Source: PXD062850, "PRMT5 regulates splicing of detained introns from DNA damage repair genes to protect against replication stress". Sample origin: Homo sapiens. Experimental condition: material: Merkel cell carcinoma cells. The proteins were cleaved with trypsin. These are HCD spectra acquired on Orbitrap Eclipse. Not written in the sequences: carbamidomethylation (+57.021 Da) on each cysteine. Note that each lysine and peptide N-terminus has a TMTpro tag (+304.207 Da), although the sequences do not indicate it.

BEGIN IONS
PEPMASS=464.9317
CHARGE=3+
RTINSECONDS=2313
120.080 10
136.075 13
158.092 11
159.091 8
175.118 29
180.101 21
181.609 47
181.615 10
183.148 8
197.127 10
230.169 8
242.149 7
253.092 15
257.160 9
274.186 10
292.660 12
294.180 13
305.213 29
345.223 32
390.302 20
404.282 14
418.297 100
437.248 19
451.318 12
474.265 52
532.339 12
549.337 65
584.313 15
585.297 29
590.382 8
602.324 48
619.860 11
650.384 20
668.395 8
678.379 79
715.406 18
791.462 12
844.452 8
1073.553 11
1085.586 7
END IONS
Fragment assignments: y(1) = 175.12; y(2) = 274.19; y(3) = 345.22; y(4) = 474.27; y(5) = 602.32; y(6) = 715.41; y(7) = 844.45; b(1) = 418.30; b(2) = 549.34; b(3) = 678.38; b(4) = 791.46; y(1)-17 = 158.09; y(2)-17 = 257.16; y(5)-18 = 584.31; y(5)-17 = 585.30; y(5)-18^2 = 292.66; a(1) = 390.30; a(3) = 650.38; int. LQ = 242.15; cleaved tag = 305.21
Shortlist:
- LMELQEAVR: 0.99
Monoisotopic mass: 1391.7767 Da
Explained intensity: 69%
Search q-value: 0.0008
Precursor neutral mass: 1391.773 Da